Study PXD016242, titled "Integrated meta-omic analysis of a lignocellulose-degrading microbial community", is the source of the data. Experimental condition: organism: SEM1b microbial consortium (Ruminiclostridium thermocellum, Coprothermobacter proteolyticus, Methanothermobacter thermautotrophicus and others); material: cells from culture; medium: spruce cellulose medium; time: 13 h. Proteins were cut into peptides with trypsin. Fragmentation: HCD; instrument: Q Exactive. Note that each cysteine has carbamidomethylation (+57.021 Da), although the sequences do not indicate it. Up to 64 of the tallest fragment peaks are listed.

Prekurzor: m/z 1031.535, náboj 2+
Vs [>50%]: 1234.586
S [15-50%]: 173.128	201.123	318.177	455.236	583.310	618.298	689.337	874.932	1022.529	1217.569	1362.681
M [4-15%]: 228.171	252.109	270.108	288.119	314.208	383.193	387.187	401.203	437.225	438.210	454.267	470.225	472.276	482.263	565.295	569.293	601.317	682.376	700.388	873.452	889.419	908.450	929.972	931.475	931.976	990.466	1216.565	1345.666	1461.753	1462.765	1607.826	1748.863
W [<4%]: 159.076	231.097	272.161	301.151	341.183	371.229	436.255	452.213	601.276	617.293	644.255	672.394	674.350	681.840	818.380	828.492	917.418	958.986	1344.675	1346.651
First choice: SLIGTEVKPFTAEAYHNGK - almost certain
Chemical formula: C93H144N24O29
Explained intensity: 89%
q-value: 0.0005
Precursor neutral mass: 2061.055 Da
Matched peaks: 159.076 is internal GT, 173.128 is a2, 201.123 is b2, 228.171 is internal VK, 231.097 is internal TE, 252.109 is internal HN, 270.108 is internal GTE-H2O, 272.161 is internal IGT, 288.119 is internal GTE, 301.151 is y3-NH3, 314.208 is b3, 318.177 is y3, 371.229 is b4, 387.187 is internal GTEV, 401.203 is internal IGTE, 437.225 is y4-H2O, 438.210 is y4-NH3, 454.267 is b5-H2O, 455.236 is y4, 472.276 is b5, 583.310 is b6-H2O, 601.276 is y5-NH3, 601.317 is b6, 617.293 is internal PFTAEA, 618.298 is y5, 672.394 is a7, 681.840 is y12++, 682.376 is b7-H2O, 689.337 is y6, 700.388 is b7, 818.380 is y7, 874.932 is y16++, 889.419 is y8, 929.972 is b17++, 931.475 is y17++, 931.976 is y17++ iso1, 990.466 is y9, 1022.529 is prec-H2O++, 1216.565 is y11-H2O, 1217.569 is y11-NH3, 1234.586 is y11, 1344.675 is y12-H2O, 1345.666 is y12-NH3, 1362.681 is y12, 1461.753 is y13, 1462.765 is y13 iso1, 1607.826 is b15, 1748.863 is y16